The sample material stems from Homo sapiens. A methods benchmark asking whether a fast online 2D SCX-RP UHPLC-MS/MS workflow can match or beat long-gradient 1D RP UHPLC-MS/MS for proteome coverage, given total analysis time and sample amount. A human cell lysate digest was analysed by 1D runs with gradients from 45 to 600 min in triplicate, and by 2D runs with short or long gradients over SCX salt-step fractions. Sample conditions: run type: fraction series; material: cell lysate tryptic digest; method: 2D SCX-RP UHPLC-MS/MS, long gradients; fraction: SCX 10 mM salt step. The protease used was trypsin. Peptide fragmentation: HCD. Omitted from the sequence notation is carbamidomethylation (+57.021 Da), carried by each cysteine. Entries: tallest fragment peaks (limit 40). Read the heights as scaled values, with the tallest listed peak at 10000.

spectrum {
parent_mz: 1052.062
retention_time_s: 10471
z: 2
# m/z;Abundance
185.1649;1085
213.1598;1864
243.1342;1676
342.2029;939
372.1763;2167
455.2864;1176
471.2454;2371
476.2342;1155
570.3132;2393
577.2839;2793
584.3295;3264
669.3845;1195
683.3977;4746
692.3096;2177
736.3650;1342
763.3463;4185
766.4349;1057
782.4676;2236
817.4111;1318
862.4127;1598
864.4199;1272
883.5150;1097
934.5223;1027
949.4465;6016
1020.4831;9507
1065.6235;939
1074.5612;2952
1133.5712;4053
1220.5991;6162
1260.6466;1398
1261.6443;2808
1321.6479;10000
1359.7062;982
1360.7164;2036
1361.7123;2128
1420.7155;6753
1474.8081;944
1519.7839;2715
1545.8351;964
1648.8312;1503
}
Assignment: LVLEQ[Deamidated]VVTSIASVADTAEEK [near certain]
Modifications: deamidation on Q5
Matched intensity: 78%
Bonds covered: 14 of 19
Source protein: Importin-5 (IPO5, O00410)
Residues: 507-526
Taxon: Homo sapiens
Assignments: {"185.1649": "a2", "213.1598": "b2", "243.1342": "int LE", "342.2029": "int VLE", "372.1763": "int LEQ[Deamidated]", "455.2864": "b4", "471.2454": "int VLEQ[Deamidated]", "476.2342": "y4", "577.2839": "y5", "584.3295": "b5", "683.3977": "b6", "692.3096": "y6", "763.3463": "y7", "782.4676": "b7", "862.4127": "y8", "883.5150": "b8", "949.4465": "y9", "1020.4831": "y10", "1065.6235": "b10-H2O", "1133.5712": "y11", "1220.5991": "y12", "1321.6479": "y13", "1420.7155": "y14", "1519.7839": "y15", "1648.8312": "y16"}